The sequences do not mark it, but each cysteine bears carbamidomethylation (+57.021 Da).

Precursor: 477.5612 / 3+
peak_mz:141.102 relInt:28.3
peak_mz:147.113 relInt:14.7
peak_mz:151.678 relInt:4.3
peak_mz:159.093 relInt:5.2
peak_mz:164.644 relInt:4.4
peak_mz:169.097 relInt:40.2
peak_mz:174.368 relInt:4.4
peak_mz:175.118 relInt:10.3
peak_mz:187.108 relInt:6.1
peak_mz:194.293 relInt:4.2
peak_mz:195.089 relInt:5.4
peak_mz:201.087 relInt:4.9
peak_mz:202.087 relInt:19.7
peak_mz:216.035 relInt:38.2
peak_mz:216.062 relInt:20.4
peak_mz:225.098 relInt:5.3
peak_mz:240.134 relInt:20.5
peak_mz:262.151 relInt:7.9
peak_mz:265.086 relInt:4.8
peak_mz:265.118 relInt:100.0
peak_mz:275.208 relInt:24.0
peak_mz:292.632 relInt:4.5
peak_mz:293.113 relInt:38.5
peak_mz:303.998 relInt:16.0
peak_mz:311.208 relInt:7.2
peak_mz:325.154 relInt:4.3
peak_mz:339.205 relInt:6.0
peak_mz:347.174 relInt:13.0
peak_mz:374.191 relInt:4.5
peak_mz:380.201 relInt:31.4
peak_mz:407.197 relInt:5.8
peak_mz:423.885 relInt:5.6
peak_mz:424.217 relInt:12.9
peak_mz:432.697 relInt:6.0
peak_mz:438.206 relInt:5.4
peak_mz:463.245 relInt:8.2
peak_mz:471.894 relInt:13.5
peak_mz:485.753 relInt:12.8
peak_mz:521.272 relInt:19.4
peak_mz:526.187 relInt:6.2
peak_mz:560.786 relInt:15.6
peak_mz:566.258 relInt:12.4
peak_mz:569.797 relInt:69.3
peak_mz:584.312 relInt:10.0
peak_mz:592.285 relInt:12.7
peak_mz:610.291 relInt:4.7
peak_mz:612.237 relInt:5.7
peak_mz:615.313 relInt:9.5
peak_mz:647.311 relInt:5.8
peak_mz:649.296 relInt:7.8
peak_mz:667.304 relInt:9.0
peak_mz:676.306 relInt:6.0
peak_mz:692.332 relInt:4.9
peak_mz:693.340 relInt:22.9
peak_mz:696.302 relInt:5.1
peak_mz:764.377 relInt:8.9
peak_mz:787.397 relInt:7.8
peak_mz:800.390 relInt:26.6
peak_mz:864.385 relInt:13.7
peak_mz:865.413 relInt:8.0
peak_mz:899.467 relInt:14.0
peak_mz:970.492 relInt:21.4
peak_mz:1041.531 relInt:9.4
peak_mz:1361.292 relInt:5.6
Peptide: HGLEETATECKR
ID confidence: 0.99
Other possibilities: nothing close
Modified residues: only the fixed ones; Formula: C57H95N19O22S; Precursor error: -0.1 ppm; Explained intensity: 17%; Bond coverage: 8 of 11; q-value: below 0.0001; From protein: Estradiol 17-beta-dehydrogenase 11 (HSD17B11, Q2KIS5); Measured neutral mass: 1429.662 Da; Residues the ladder does not order: L3-E5, C10-K11
Fragment ions: 175.12 [y1] | 463.25 [y3] | 592.29 [y4] | 693.34 [y5] | 347.17 [y5++] | 764.38 [y6] | 865.41 [y7] | 647.31 [y11++] | 195.09 [b2] | 566.26 [b5] | 667.30 [b6] | 676.31 [y5-NH3] | 610.29 [y10-NH3++] | 649.30 [b6-H2O] | 325.15 [b6-H2O++] | 471.89 [precursor-NH3+++]

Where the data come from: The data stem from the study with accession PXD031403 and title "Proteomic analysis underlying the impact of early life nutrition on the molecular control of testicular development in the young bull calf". Derived from Bos taurus. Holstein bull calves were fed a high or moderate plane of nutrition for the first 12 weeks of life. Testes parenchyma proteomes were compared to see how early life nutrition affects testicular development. Recorded for this sample: material: testes parenchyma. Enzymatic digestion was performed using trypsin. Fragmentation: HCD; instrument: Q Exactive.